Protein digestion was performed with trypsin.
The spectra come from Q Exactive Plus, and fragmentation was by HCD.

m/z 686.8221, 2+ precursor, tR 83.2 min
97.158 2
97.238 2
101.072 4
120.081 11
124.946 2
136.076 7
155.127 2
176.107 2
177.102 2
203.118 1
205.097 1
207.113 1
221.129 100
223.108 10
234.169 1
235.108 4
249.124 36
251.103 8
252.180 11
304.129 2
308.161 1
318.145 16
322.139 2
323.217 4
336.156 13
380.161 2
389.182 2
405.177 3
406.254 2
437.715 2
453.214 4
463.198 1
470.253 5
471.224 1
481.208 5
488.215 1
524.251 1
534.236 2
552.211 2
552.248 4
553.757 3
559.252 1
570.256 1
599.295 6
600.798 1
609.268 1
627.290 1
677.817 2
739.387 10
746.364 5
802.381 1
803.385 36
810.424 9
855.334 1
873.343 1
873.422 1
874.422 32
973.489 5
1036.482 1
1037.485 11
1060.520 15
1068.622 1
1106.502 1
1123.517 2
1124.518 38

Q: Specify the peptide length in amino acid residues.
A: Residues: 12.

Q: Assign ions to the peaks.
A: 120.08 is imm F | 136.08 is imm Y | 155.13 is y1 | 177.10 is internal GF-28 | 205.10 is internal GF | 207.11 is internal FS-28 | 221.13 is a2 | 223.11 is internal SY-28 | 234.17 is y2-18 | 235.11 is internal FS | 249.12 is b2 | 251.10 is internal SY | 252.18 is y2 | 304.13 is internal SYA-18 | 308.16 is a3 | 318.15 is b3-18 | 322.14 is internal SYA | 323.22 is y3 | 336.16 is b3 | 405.18 is internal AGFE | 406.25 is y4-64 | 437.72 is y8^2+ | 470.25 is y4 | 481.21 is b4-18 | 552.25 is b5-18 | 553.76 is y10-18^2+ | 570.26 is b5 | 599.30 is y5 | 609.27 is b6-18 | 627.29 is y11-18^2+ | 677.82 is precursor-18^2+ | 739.39 is y7-64 | 746.36 is y6 | 803.39 is y7 | 810.42 is y8-64 | 874.42 is y8 | 973.49 is y9-64 | 1037.49 is y9 | 1060.52 is y10-64 | 1106.50 is y10-18 | 1124.52 is y10

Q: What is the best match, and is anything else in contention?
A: TFSYAGFEM[Oxidation]APK[Label:13C(6)15N(2)]
P(correct): 99%

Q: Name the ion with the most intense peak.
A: Peak m/z 221.129 -> a2: the first 2 residues (TF), charge 1+, minus CO.

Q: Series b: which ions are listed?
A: b2, b3 and b5.